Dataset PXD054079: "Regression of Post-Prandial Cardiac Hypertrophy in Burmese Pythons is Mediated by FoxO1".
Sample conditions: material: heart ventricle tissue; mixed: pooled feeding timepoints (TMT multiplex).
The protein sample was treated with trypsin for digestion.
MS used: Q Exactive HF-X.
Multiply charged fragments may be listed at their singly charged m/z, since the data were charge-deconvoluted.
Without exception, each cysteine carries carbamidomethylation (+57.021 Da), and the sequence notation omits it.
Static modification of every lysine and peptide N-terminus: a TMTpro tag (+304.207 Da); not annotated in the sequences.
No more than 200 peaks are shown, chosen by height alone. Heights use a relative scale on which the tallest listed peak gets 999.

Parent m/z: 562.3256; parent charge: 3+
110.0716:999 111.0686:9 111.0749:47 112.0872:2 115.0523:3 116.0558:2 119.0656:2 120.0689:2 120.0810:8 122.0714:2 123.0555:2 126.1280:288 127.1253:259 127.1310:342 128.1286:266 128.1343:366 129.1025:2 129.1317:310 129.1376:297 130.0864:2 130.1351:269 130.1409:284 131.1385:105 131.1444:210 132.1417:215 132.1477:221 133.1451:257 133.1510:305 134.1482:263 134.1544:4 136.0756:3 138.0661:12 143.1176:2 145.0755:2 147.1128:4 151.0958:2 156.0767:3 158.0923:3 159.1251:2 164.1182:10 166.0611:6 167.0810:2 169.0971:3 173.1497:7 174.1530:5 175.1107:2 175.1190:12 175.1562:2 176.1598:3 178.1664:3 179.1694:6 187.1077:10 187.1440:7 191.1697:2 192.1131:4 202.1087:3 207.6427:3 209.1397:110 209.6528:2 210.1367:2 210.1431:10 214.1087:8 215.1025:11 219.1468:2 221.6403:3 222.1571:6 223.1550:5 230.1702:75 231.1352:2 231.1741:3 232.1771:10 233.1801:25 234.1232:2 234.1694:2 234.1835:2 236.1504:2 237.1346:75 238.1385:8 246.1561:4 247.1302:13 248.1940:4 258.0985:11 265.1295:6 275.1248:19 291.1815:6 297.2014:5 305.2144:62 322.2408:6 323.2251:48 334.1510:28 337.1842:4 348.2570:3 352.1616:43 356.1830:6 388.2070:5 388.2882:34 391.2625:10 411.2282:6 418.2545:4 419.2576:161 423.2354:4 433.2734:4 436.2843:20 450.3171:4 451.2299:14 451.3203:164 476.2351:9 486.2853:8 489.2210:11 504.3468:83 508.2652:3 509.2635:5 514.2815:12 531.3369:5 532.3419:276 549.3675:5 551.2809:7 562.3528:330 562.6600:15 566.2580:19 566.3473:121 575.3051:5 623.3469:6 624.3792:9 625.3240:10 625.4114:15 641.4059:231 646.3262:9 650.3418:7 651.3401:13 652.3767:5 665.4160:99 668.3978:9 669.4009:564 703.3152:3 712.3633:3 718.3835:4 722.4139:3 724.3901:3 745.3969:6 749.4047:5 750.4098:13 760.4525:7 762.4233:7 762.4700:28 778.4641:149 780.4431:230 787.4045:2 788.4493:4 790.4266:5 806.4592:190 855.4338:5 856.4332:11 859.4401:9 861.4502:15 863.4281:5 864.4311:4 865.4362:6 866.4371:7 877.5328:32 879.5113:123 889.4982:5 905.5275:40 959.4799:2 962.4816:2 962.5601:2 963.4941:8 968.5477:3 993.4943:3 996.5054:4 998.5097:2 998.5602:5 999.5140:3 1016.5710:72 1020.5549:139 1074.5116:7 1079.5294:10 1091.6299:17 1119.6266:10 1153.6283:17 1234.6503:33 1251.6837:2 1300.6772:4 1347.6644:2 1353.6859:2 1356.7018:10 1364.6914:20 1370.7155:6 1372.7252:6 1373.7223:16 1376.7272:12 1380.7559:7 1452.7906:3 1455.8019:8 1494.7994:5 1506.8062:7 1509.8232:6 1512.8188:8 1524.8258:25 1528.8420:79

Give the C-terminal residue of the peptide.
K, that is, lysine.

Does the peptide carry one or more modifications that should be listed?
No, there is none to report.

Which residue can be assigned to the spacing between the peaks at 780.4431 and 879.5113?
For a gap of 99.0682, the match is valine (V), with residue mass 99.0684.

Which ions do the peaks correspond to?
- y1, 451.3203
- y2, 566.3473
- y3, 665.4160
- y4, 780.4431
- y5, 879.5113
- y6, 1016.5710
- y7, 1153.6283
- b1, 419.2576
- b2, 532.3419
- b3, 669.4009
- b4, 806.4592
- b5, 905.5275
- b6, 1020.5549
- b7, 1119.6266
- b8, 1234.6503
- y6-H2O, 998.5602
- b3-NH3, 652.3767
- b4-H2O, 788.4493
- a1, 391.2625
- a2, 504.3468
- a3, 641.4059
- a4, 778.4641
- a5, 877.5328
- a7, 1091.6299
- internal VD-CO, 187.1077
- internal HV-CO, 209.1397
- internal VD, 215.1025
- internal HV, 237.1346
- internal HH-CO, 247.1302
- internal HH, 275.1248
- internal HVD, 352.1616
- internal LHH, 388.2070
- internal HVDV, 451.2299
- internal HHVD, 489.2210
- imm(H), 110.0716
- cleaved tag, 305.2144
- reporter ion, 126.1280
- reporter ion, 127.1253
- reporter ion, 127.1310
- reporter ion, 128.1286
- reporter ion, 128.1343
- reporter ion, 129.1317
- reporter ion, 129.1376
- reporter ion, 130.1351
- reporter ion, 130.1409
- reporter ion, 131.1385
- reporter ion, 131.1444
- reporter ion, 132.1417
- reporter ion, 132.1477
- reporter ion, 133.1451
- reporter ion, 133.1510
- reporter ion, 134.1482
- reporter ion, 134.1544
- imm(H) iso1, 111.0749
- internal HV-CO iso1, 210.1431
- internal HV iso1, 238.1385

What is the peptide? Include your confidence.
NLHHVDVDK (99%)

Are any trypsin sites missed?
None were missed.

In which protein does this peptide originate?
Titin (TTN, A0A9F5I8Y1), residues 16710 to 16718.